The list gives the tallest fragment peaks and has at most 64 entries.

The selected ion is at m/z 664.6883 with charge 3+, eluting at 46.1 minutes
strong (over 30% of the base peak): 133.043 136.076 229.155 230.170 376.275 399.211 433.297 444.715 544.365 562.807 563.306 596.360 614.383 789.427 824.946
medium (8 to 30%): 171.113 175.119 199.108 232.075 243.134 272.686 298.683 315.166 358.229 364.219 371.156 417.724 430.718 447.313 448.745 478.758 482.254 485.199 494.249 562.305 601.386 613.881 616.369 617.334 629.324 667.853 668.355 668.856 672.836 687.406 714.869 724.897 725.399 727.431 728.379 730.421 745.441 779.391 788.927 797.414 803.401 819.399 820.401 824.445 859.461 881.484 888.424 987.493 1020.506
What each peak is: y1 = 175.119, y5 = 617.334, y6 = 730.421, y7 = 859.461, b3 = 616.369, b4 = 687.406, b7 = 1020.506, imm. C(cam) = 133.043, cleaved tag = 230.170
Peptide matches:
* [+229.1629]-LIC[+57.0215]AM[+15.9949]EGLEITNNLR, 0.90
Mods: a TMT 6/10/11-plex tag on the N-terminus, carbamidomethylation on C3 and oxidation on M5
Chemical formula: C81[13C]4H147N22[15N]O27S2
Calculated mass: 1991.0383 Da
Precursor error: +2.4 ppm
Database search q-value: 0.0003
Taxon: Oceanidesulfovibrio marinus
Order not fixed by the main ion series: L1-C3, M5-G7, T11-L14

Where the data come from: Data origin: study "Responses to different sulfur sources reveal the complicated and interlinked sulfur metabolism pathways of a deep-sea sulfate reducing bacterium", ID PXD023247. This one is from Oceanidesulfovibrio marinus. Conditions of this sample: run type: fraction series; strain: CS1; material: cells. enzyme=trypsin. MS instrument: Q Exactive Plus | fragmentation: HCD.